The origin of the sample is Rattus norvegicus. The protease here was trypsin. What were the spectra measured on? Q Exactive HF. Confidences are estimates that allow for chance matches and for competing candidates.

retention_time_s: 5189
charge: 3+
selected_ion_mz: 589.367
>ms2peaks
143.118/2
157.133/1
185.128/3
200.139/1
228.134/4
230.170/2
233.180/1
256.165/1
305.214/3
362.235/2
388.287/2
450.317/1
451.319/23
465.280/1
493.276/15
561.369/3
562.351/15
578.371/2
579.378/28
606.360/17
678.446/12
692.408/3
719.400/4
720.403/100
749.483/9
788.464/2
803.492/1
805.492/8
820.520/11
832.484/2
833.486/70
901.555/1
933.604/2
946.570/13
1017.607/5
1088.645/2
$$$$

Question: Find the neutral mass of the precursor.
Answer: M = (m/z − 1.00728) × 3 = 1765.079 Da.

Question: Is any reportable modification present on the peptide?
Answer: Yes, it bears a TMTpro tag on the N-terminus and a TMTpro tag on K11.

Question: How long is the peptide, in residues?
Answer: 11 residues long.

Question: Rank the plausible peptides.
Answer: (+304.21)-GMINIIAAVQK(+304.21) (confidence 0.99)

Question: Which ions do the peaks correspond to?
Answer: {"y1+": 451.32, "y2+": 579.38, "y3+": 678.45, "y4+": 749.48, "y5+": 820.52, "y6+": 933.60, "b1+": 362.24, "b2+": 493.28, "b3+": 606.36, "b4+": 720.40, "b5+": 833.49, "b6+": 946.57, "b7+": 1017.61, "b8+": 1088.65, "y2-H2O+": 561.37, "y2-NH3+": 562.35, "y5-NH3+": 803.49, "a2+": 465.28, "a4+": 692.41, "a5+": 805.49, "internal IA-CO": 157.13, "internal IA": 185.13, "internal IN-CO": 200.14, "internal IN": 228.13, "internal IAA": 256.17, "cleaved tag": 305.21}

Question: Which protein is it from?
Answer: Receptor-type tyrosine-protein phosphatase alpha (Ptpra, Q03348), residues 702 to 712.

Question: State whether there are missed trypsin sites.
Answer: No, none.

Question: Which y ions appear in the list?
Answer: y1, y2, y3, y4, y5 and y6.

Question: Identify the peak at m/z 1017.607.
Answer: m/z 1017.607 is labelled b7+, which refers to the first 7 residues (GMINIIA), charge 1+.